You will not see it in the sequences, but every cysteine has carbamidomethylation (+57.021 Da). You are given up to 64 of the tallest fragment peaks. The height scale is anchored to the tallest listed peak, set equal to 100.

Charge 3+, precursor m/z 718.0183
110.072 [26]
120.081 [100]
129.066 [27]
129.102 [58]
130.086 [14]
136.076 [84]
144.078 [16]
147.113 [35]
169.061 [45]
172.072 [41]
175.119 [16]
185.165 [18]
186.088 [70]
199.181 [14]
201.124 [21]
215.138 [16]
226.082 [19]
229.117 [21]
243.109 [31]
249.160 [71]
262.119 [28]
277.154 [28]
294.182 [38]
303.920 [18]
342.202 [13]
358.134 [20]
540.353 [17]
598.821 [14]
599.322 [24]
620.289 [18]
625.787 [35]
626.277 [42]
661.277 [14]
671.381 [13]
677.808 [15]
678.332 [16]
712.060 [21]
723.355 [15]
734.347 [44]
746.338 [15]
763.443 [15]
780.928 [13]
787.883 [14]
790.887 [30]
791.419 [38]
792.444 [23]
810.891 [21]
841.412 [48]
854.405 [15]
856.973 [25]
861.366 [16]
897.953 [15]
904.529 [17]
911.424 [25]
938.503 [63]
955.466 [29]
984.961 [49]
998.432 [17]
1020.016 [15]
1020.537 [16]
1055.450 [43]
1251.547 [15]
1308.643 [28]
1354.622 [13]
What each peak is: y1 +R at 175.119, y6 at 746.338, y7 +D at 861.366, y8 +H at 998.432, y9 +G at 1055.450, y11^2 +AL at 620.289, y12 +D at 1354.622, y12^2 at 677.808, y13^2 +L at 734.347, y15^2 +TL at 841.412, y16^2 +L at 897.953, y17^2 +D at 955.466, b2 +NG at 172.072, b3 +A at 243.109, b4 +D at 358.134, b16^2 at 790.887, b3-NH3 at 226.082, a2 at 144.078, int(LLD) at 342.202, H immonium at 110.072, Y immonium at 136.076
ID: NGADLTLLDALGHDSSYYAR
Match probability: 99%
Modified residues: none | Elemental formula: C93H142N26O33 | Precursor error: +4.6 ppm | Share of listed intensity explained: 32% | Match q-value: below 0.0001 | Protein's organism: Mus musculus

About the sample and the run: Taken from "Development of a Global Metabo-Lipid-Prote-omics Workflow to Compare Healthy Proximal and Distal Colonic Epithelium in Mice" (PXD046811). The sample originates from Mus musculus. Experimental condition: genotype: wild type; health: healthy. Digestion of the proteins employed trypsin. For these measurements the instrument was Q Exactive HF-X and fragmentation was done by HCD.